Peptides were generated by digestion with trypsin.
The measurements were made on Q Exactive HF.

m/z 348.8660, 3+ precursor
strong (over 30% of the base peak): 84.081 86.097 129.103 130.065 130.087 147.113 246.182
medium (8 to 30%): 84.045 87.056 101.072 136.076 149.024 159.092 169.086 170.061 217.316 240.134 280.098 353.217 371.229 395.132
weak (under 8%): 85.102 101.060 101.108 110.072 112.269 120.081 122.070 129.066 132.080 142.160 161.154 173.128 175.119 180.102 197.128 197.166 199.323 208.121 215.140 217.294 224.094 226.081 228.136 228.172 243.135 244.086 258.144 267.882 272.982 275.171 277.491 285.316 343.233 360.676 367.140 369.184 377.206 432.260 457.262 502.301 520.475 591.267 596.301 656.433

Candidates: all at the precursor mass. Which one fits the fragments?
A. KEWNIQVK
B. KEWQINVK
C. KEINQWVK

It is C, KEINQWVK.

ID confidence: near certain
Assignments:
84.045 → imm(E-H2O)
84.081 → imm(K-NH3)
86.097 → imm(L/I)
87.056 → imm(N)
101.072 → imm(Q)
101.108 → a1
129.103 → y1-H2O
130.087 → y1-NH3
147.113 → y1
159.092 → imm(W)
208.121 → y3-NH3^2
228.172 → y2-H2O
240.134 → b2-H2O
246.182 → y2
258.144 → b2
343.233 → a3
353.217 → b3-H2O
371.229 → b3
432.260 → y3
596.301 → b5-NH3